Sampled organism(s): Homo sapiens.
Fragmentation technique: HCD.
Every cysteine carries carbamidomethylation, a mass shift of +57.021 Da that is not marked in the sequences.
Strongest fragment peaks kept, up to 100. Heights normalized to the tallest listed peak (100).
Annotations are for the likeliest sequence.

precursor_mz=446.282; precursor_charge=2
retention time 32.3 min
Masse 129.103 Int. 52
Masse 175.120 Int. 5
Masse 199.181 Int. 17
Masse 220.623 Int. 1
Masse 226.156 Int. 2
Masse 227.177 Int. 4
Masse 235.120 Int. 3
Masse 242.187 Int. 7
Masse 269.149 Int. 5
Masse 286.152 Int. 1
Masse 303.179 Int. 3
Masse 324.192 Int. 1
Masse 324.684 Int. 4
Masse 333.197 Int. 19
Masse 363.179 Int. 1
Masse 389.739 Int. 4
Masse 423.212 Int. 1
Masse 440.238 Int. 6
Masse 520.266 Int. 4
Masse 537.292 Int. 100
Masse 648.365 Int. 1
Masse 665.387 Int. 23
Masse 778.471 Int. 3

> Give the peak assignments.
[(175.120, "y1 +R"), (303.179, "y2 +Q"), (440.238, "y3 +H"), (537.292, "y4 +P"), (269.149, "y4²⁺"), (665.387, "y5 +K"), (333.197, "y5²⁺"), (778.471, "y6 +L"), (389.739, "y6²⁺"), (227.177, "b2 +LL"), (286.152, "y2-NH3"), (423.212, "y3-NH3"), (520.266, "y4-NH3"), (648.365, "y5-NH3"), (324.684, "y5-NH3²⁺"), (199.181, "a2"), (226.156, "KP internal"), (235.120, "PH internal"), (242.187, "LK internal"), (363.179, "PHQ internal")]

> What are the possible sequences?
LLKPHQR
ID confidence: fairly high, 90%
Next best: LIKPHQR - very low, 10%
I/L variants: identical fragment masses.

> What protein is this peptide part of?
Serine/threonine-protein kinase PLK1 (PLK1, P53350), residues 89 to 95; number of other genes with the same peptide: 1.

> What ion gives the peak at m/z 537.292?
The peak at m/z 537.292 is the ion y4, which here means the last 4 residues (PHQR), charge 1+.

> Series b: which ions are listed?
b2.

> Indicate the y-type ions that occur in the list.
y1, y2, y3, y4, y5 and y6.